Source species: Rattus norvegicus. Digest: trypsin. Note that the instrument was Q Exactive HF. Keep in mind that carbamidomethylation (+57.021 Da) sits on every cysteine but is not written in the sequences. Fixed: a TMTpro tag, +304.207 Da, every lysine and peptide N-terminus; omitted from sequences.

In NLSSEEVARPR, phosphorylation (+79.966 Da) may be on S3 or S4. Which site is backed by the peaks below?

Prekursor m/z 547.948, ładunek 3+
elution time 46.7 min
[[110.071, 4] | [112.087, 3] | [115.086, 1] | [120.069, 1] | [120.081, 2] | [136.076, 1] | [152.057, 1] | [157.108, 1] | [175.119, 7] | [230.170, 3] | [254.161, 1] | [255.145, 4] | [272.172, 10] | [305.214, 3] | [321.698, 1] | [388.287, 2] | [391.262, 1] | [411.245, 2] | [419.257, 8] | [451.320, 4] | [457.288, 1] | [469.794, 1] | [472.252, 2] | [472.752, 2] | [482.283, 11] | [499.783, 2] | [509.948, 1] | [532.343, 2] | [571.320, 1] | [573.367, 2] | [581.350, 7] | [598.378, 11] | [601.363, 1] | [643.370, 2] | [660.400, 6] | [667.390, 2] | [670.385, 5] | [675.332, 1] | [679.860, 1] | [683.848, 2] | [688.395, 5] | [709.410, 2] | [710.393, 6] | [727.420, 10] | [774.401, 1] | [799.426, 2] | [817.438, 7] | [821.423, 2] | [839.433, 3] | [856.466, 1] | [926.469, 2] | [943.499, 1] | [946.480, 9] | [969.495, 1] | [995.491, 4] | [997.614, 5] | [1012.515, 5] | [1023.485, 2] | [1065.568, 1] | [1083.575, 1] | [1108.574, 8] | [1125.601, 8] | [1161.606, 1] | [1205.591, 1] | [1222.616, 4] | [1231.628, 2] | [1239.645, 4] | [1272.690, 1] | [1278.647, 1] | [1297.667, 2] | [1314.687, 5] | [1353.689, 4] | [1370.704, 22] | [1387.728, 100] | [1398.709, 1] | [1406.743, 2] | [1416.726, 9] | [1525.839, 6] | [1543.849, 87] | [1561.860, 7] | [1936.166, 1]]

The assignment to S3 agrees with y8++ at 472.252 and y8 at 943.499, while the assignment to S4 does not. It is on S3, making the peptide NLS(+79.97)SEEVARPR.

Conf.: 0.99
Peak annotations:
175.119  y1
272.172  y2
598.378  y5
727.420  y6
856.466  y7
943.499  y8
472.252  y8++
419.257  b1
532.343  b2
157.108  y1-H2O
254.161  y2-H2O
255.145  y2-NH3
411.245  y3-NH3
482.283  y4-NH3
581.350  y5-NH3
709.410  y6-H2O
710.393  y6-NH3
839.433  y7-NH3
926.469  y8-NH3
1012.515  y9-H3PO4
1125.601  y10-H3PO4
601.363  b3-H3PO4
688.395  b4-H3PO4
817.438  b5-H3PO4
946.480  b6-H3PO4
1272.690  b9-H3PO4
391.262  a1
821.423  precursor++
112.087  immonium R-NH3
305.214  tag ion